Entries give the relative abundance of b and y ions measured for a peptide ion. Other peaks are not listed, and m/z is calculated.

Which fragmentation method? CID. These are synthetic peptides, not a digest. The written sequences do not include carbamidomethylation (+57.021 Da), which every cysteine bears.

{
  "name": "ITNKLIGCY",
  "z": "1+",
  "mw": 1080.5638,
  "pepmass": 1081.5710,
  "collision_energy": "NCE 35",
  "mass_to_charge": [329.182,342.112,399.133,457.277,512.217,570.361,625.301,683.445,740.466,753.396,867.439,900.497,968.487],
  "relInt": [10,5,11,184,16,637,49,1000,236,221,168,749,39],
  "annotation": ["b3","y2","y3","b4","y4","b5","y5","b6","b7","y6","y7","b8","y8"]
}

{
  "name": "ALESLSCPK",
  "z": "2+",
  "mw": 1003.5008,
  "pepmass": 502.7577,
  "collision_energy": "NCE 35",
  "mass_to_charge": [147.113,185.128,244.166,246.118,302.660,314.171,346.176,401.203,404.196,410.697,467.239,491.228,514.287,601.319,604.312,691.344,761.350,820.387,858.403,933.471],
  "relInt": [40,320,132,39,34,214,31,190,439,296,213,1000,242,256,182,489,104,784,72,8],
  "annotation": ["y1","b2","y2","y4++","y5++","b3","y6++","b4","y3","y7++","y8++","y4","b5","b6","y5","y6","b7","y7","b8","y8"]
}

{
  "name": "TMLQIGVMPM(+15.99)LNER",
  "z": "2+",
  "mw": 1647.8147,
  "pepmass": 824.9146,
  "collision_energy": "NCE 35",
  "mass_to_charge": [233.095,304.162,346.180,418.204,453.712,474.238,503.246,531.289,587.322,588.299,644.344,652.328,678.324,708.871,743.412,774.391,775.377,874.453,906.417,971.505,1005.486,1062.507,1118.541,1175.591,1231.625,1303.650,1345.668,1416.734,1474.710],
  "relInt": [4,13,31,32,6,84,8,27,174,48,56,66,26,127,305,14,1000,350,708,10,163,844,14,231,31,32,13,8,15],
  "annotation": ["b2","y2","b3","y3","y7++","b4","y8++","y4","b5","y10++","b6","y11++","y5","y12++","b7","y13++","y6","b8","y7","b9","y8","y9","b10","y10","b11","y11","b12","y12","b13"]
}

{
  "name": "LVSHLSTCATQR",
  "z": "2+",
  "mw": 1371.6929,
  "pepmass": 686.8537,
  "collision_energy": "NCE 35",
  "mass_to_charge": [213.160,300.192,303.178,319.187,369.711,404.225,412.190,437.251,475.262,485.245,535.769,537.261,550.335,580.777,599.798,630.312,635.293,637.367,736.341,738.414,823.373,898.445,936.457,969.482,1070.530,1073.516,1160.548,1198.589,1259.616],
  "relInt": [8,11,26,2,1,59,1,117,59,3,3,388,362,1000,3,92,175,122,199,56,999,25,485,48,24,47,101,29,3],
  "annotation": ["b2","b3","y2","b6++","b7++","y3","y7++","b4","y4","b9++","b10++","y9++","b5","y10++","b11++","y11++","y5","b6","y6","b7","y7","b8","y8","b9","b10","y9","y10","b11","y11"]
}

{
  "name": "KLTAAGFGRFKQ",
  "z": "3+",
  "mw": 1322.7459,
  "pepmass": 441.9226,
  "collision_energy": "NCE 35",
  "mass_to_charge": [147.076,172.121,242.186,243.158,271.668,275.171,318.185,343.234,345.203,391.719,414.271,420.230,422.240,451.764,455.748,485.308,491.267,525.298,541.791,542.330,578.341,589.346,598.333,635.362,689.398,746.420,782.431,839.452,902.521,910.489,981.526,1049.589,1082.574],
  "relInt": [102,1,44,9,1,11,22,12,2,29,19,83,15,14,139,24,201,102,884,680,7,431,1000,90,7,1,28,52,2,29,13,43,1],
  "annotation": ["y1","b3++","b2","b5++","b6++","y2","y5++","b3","b7++","y6++","b4","y7++","y3","b9++","y8++","b5","y9++","b10++","y10++","b6","y4","b11++","y11++","y5","b7","b8","y6","y7","b9","y8","y9","b10","y10"]
}

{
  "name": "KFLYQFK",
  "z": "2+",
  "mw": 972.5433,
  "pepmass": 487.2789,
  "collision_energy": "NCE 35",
  "mass_to_charge": [147.113,276.171,293.155,294.181,340.692,349.697,389.255,414.226,422.240,423.231,552.318,585.303,680.377,698.387,827.445,845.456],
  "relInt": [12,64,1,47,2,1,27,1,25,10,31,146,28,458,68,1000],
  "annotation": ["y1","b2","y4++","y2","b5++","y5++","b3","b6++","y3","y6++","b4","y4","b5","y5","b6","y6"]
}

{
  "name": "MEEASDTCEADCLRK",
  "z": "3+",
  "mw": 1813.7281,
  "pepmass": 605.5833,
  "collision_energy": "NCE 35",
  "mass_to_charge": [208.653,261.090,288.668,303.214,346.181,381.700,390.133,416.298,446.221,461.170,526.237,548.202,576.329,576.760,634.274,663.229,677.790,691.356,713.308,762.393,764.277,777.830,834.819,842.351,891.435,924.307,1051.466,1053.350,1124.387,1152.514,1239.414,1267.541,1354.573],
  "relInt": [1,89,9,2,1,5,32,3,4,16,7,4,42,42,40,4,171,4,153,6,1,1000,10,358,2,1,1,1,1,3,2,1,1],
  "annotation": ["y3++","b2","y4++","y2","y5++","y6++","b3","y3","y7++","b4","y8++","b5","y4","y9++","y10++","b6","y11++","y5","y12++","y6","b7","y13++","b14++","y14++","y7","b8","y8","b9","b10","y9","b11","y10","y11"]
}

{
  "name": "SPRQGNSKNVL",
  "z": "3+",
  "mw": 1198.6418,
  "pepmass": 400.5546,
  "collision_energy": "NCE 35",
  "mass_to_charge": [132.102,171.100,185.092,231.170,235.130,237.158,263.640,280.674,320.662,337.695,341.193,345.213,364.178,366.206,428.225,430.235,469.252,473.308,485.247,508.286,526.273,534.781,556.812,560.340,640.316,674.383,727.348,731.405,855.443,859.463,969.486],
  "relInt": [100,13,39,25,28,3,31,29,150,33,30,19,66,41,49,13,34,56,123,189,234,1000,67,153,11,15,11,6,5,1,1],
  "annotation": ["y1","b3++","b2","y2","b4++","y4++","b5++","y5++","b6++","y6++","b3","y3","b7++","y7++","b8++","y8++","b4","y4","b9++","y9++","b5","b10++","y10++","y5","b6","y6","b7","y7","b8","y8","b9"]
}

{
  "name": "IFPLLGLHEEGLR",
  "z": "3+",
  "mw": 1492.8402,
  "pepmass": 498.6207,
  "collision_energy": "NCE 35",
  "mass_to_charge": [175.119,261.160,288.203,302.158,345.224,358.213,370.688,427.230,446.276,455.741,471.297,474.267,510.797,512.283,568.825,575.319,584.381,603.310,617.351,641.402,660.372,690.885,740.369,754.486,853.453,891.545,910.474,1023.558],
  "relInt": [1,110,1,1,1,1,3,2,1,9,2,1,1,12,8,1,5,1,1000,1,1,11,1,1,1,1,1,1],
  "annotation": ["y1","b2","y2","y5++","y3","b3","y6++","y7++","b8++","y8++","b4","y4","b9++","y9++","y10++","b10++","b5","y5","y11++","b6","b12++","y12++","y6","b7","y7","b8","y8","y9"]
}

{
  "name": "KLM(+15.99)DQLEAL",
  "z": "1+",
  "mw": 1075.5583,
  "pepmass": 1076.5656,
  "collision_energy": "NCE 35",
  "mass_to_charge": [332.182,389.222,445.266,504.249,573.324,632.307,688.351,745.391,835.387,874.434,945.471,948.471],
  "relInt": [1,43,13,400,53,73,14,316,26,641,1000,43],
  "annotation": ["y3","b3","y4","b4","y5","b5","y6","b6","y7","b7","b8","y8"]
}

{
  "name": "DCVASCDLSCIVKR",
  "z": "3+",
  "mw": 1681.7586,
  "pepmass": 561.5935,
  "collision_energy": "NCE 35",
  "mass_to_charge": [175.119,258.187,276.065,303.214,338.202,375.133,381.718,402.282,438.260,446.170,495.774,515.366,533.202,575.789,619.305,654.824,675.397,693.233,704.358,762.429,784.373,808.260,875.513,921.344,990.540,1008.376,1150.571],
  "relInt": [6,7,133,6,4,37,3,5,7,28,12,10,53,76,141,500,8,5,1000,6,7,4,4,3,1,1,1],
  "annotation": ["y1","y4++","b2","y2","y5++","b3","y6++","y3","y7++","b4","y8++","y4","b5","y9++","y10++","y11++","y5","b6","y12++","y6","y13++","b7","y7","b8","y8","b9","y9"]
}

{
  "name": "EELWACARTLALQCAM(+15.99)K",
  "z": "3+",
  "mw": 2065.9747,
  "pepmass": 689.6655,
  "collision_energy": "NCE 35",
  "mass_to_charge": [259.092,263.112,294.148,327.141,365.185,372.177,383.683,419.202,475.744,508.735,525.216,526.267,558.256,559.258,604.318,615.800,629.293,639.836,651.319,653.275,707.861,719.852,755.370,766.359,771.890,789.324,837.396,851.906,860.361,887.424,904.952,950.480,969.473,1016.462,1051.527,1117.510,1278.666,1301.631,1414.715],
  "relInt": [39,4,21,20,21,26,63,45,16,27,132,52,50,61,135,59,42,165,91,293,30,346,1000,200,52,26,330,22,25,27,306,29,18,9,38,23,1,3,3],
  "annotation": ["b2","y4++","y2","y5++","y3","b3","y6++","y7++","y8++","b8++","y4","y9++","b4","b9++","y10++","b10++","b5","y11++","b11++","y5","b12++","y12++","y13++","y6","b13++","b6","y7","b14++","b7","b15++","y15++","y8","y16++","b8","y9","b9","y11","b11","b12"]
}